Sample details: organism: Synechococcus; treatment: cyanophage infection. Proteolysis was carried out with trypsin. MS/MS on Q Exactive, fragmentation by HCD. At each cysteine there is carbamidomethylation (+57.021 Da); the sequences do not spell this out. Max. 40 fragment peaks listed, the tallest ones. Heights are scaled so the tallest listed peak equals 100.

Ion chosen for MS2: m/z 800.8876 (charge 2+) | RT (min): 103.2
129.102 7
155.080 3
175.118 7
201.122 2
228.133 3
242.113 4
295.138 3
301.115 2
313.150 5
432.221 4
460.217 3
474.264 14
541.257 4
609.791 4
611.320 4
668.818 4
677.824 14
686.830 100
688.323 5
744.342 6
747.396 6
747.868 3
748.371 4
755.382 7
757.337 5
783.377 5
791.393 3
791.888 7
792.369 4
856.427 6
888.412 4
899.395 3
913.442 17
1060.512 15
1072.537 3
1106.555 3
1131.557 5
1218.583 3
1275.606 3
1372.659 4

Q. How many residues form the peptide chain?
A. It has 16 residues.

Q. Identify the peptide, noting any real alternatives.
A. IDPGSAFGTGSHPTTR
Confidence: almost certain

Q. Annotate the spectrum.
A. 155.080 [int PG] | 175.118 [y1] | 201.122 [a2] | 242.113 [int PGS] | 313.150 [int PGSA] | 460.217 [int PGSAF] | 474.264 [y4] | 541.257 [b6] | 609.791 [y12^2+] | 611.320 [y5] | 677.824 [y14-18^2+] | 686.830 [y14^2+] | 688.323 [b7] | 744.342 [y15^2+] | 755.382 [y7] | 791.888 [precursor-18^2+] | 792.369 [precursor-17^2+] | 856.427 [y8] | 913.442 [y9] | 1060.512 [y10] | 1131.557 [y11] | 1218.583 [y12] | 1275.606 [y13] | 1372.659 [y14]

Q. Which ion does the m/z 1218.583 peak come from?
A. Ion: y12. m/z: 1218.583. Corresponds to the last 12 residues (SAFGTGSHPTTR), charge 1+.